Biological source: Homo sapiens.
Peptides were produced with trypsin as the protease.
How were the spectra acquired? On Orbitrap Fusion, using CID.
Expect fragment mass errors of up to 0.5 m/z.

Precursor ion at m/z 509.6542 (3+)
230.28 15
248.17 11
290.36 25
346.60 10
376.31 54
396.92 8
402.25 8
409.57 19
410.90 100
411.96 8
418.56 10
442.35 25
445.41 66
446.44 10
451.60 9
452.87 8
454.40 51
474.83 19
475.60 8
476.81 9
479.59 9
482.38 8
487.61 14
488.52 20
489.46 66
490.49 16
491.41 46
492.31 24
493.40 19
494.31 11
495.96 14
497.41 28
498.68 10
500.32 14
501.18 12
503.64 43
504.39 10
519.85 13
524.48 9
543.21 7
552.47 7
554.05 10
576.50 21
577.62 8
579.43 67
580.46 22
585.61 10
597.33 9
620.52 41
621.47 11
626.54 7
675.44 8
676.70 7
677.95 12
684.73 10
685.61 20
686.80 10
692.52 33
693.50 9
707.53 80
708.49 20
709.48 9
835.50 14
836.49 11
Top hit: (+229.16)-LVHIQSMLK(+229.16) (near certain)
Monoisotopic mass: 1525.9420 Da
From protein: DENN domain-containing protein 2B (DENND2B, P78524)
Organism: Homo sapiens
Observed mass: 1525.941 Da
Order not fixed by the main ion series: L1-V2
Ions assigned:
mz,ion
376.31,y1
489.46,y2
620.52,y3
707.53,y4
835.50,y5
418.56,y5^2
474.83,y6^2
543.21,y7^2
442.35,b2
579.43,b3
290.36,b3^2
692.52,b4
410.90,b5^2
454.40,b6^2
519.85,b7^2
576.50,b8^2
445.41,b6-H2O^2
503.64,precursor-H2O^3
490.49,y2 13C
580.46,b3 13C
621.47,y3 13C
693.50,b4 13C
708.49,y4 13C